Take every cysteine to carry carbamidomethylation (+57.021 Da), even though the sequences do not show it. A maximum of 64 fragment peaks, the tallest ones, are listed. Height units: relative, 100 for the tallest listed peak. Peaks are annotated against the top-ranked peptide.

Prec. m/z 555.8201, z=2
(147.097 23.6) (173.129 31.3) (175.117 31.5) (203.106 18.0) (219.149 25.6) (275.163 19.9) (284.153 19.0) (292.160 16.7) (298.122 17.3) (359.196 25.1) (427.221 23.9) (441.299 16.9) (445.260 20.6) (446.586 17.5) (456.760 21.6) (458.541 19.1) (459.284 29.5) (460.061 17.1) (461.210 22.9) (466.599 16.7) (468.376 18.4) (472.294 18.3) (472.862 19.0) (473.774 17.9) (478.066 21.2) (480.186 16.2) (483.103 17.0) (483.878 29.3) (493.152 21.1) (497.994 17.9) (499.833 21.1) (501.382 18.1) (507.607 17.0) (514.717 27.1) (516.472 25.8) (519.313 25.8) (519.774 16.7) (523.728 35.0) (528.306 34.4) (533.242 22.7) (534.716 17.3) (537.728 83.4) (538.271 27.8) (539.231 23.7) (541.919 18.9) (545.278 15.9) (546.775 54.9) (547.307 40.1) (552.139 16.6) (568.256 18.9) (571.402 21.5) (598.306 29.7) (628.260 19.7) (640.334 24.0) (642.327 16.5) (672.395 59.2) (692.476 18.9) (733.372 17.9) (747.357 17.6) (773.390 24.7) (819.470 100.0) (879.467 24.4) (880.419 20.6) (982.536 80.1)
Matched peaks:
175.117 y1+ +R
359.196 y3+ +SP
472.294 y4+ +L
672.395 y6+ +TV
819.470 y7+ +F
982.536 y8+ +Y
292.160 b2+ +KY
547.307 parent-NH3++
Proposed sequence: KYFTVLSPR
Match confidence: 99%
Modifications: none; Molecular formula: C53H83N13O13; Precursor error: +2.1 ppm; Protein's organism: Toxoplasma gondii; Precursor neutral mass: 1109.626 Da; Residues whose order the peaks leave open: T4-V5, S7-P8

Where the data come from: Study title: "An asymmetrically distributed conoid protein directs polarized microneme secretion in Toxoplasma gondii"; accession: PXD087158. Origin (species): Toxoplasma gondii ME49. Conditions of this sample: extract: streptavidin enrichment of biotinylated proteins, in-gel tryptic digest. Digested with trypsin.